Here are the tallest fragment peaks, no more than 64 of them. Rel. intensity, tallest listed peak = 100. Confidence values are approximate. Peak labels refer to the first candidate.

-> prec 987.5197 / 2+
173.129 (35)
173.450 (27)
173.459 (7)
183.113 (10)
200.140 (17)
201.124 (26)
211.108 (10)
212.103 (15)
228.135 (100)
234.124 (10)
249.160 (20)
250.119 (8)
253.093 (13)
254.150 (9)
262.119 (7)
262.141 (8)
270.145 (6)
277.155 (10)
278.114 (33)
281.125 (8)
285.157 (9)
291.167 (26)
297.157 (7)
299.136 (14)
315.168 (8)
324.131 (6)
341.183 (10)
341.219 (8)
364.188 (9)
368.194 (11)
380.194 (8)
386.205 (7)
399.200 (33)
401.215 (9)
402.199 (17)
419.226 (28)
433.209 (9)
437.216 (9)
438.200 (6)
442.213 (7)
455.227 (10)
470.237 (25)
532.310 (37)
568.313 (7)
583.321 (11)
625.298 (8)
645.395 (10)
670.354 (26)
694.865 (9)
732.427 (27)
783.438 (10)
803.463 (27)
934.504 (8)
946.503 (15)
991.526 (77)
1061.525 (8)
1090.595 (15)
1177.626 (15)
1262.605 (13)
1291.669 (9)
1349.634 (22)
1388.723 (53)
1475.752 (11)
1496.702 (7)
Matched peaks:
y3+	291.167
y4+	419.226
y5+	532.310
y6+	645.395
y7+	732.427
y8+	803.463
y9+	934.504
y10+	991.526
y11+	1090.595
y12+	1177.626
y13+	1291.669
y14+	1388.723
y14++	694.865
y15+	1475.752
b2+	228.135
b3+	341.219
y4-H2O+	401.215
y4-NH3+	402.199
b2-NH3+	211.108
b6-H2O+	568.313
a2+	200.140
int. PN	212.103
int. SPN-H2O	281.125
int. NIG	285.157
int. SPN	299.136
int. NIGT	386.205
int. PNSVG	455.227
Suggested sequence: INIGTSPNSVGMASIIQGSK
Match probability: 0.99
Formula: C83H144N24O29S
Precursor error: -0.2 ppm
Matched intensity: 54%
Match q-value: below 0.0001
Protein match: Autotransporter beta-domain protein (HMPREF0397_1159, D5RD74)
Protein positions: 690-709
Protein's organism: Fusobacterium nucleatum
Looks chimeric with: SLYNFSSNDYLSLAHDK, 2+, precursor 987.47. Ions: b2+ 201.124, y2+ 262.141, b3+ 364.188, y3+ 399.200, y4+ 470.237, y5+ 583.321, b5+ 625.298, y6+ 670.354, y7+ 783.438, y8+ 946.503, y9+ 1061.525, y11+ 1262.605, y12+ 1349.634, y13+ 1496.702

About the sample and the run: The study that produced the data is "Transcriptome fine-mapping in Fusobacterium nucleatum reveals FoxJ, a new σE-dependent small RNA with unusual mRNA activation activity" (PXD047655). Sample organism: Fusobacterium nucleatum subsp. nucleatum ATCC 23726. Experimental condition: strain: ATCC 23726; material: cells; genome: NZ_CP028109.1. The sample was digested using trypsin. Peptides were fragmented with HCD and the spectra were recorded on Orbitrap Fusion.